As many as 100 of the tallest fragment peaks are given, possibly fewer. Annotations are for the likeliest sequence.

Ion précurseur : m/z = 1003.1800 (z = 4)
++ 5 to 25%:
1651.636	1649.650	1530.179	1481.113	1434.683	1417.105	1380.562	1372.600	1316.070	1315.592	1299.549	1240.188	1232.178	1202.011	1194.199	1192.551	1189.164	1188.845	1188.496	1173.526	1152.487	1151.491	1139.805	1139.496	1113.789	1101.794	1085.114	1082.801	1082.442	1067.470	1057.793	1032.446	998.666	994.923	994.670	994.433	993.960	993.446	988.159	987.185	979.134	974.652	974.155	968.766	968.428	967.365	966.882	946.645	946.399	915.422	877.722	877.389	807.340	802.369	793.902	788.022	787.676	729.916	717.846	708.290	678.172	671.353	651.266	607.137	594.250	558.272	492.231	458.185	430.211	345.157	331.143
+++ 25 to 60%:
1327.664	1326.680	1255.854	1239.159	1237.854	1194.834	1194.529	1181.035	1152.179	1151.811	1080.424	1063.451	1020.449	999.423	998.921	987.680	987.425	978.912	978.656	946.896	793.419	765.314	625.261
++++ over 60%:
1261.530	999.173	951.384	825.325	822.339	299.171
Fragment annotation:
- y6, 594.250
- y7, 651.266
- y8, 708.290
- y9, 765.314
- y10, 822.339
- y11, 951.384
- y12, 1080.424
- y14, 1380.562
- y17, 1649.650
- y17++, 825.325
- y23+++, 807.340
- y31+++, 1113.789
- y32+++, 1151.491
- y34+++, 1237.854
- y35+++, 1261.530
- y35++++, 946.399
- b3, 299.171
- b4, 430.211
- b5, 558.272
- b6, 671.353
- b20++, 1181.035
- b23++, 1315.592
- b23+++, 877.389
- b24++, 1372.600
- b24+++, 915.422
- b26++, 1530.179
- b26+++, 1020.449
- b27+++, 1063.451
- b31+++, 1139.496
- y23-NH3++, 1202.011
- prec-CH4SO++++, 987.185
- prec-H2O++++, 998.666
- prec-NH3++++, 998.921
- internal-QAM, 331.143
- b23+++ isotope, 877.722
- y35++++ isotope, 946.645
- y35++++ 2nd isotope, 946.896
- prec-NH3++++ isotope, 999.173
- prec-NH3++++ 2nd isotope, 999.423
Ranked matches: {"VQAMQISSEKEEDDNEKRQDPGDNWEEGGGGGGGM[Oxidation]EK": "90%"}
Chemical formula: C160H249N49O68S2 | Calculated monoisotopic mass: 4008.6974 Da | Share of listed intensity explained: 52% | Bond coverage: 16 of 36 | From protein: Protein CDV3 homolog (CDV3, Q9UKY7) | Position in protein: 100-136 | Taxon: Homo sapiens

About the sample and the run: The sample was sourced from Homo sapiens. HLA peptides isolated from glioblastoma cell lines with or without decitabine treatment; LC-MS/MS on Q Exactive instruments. The sample: material: glioblastoma cell line cells. Fragmentation used: HCD.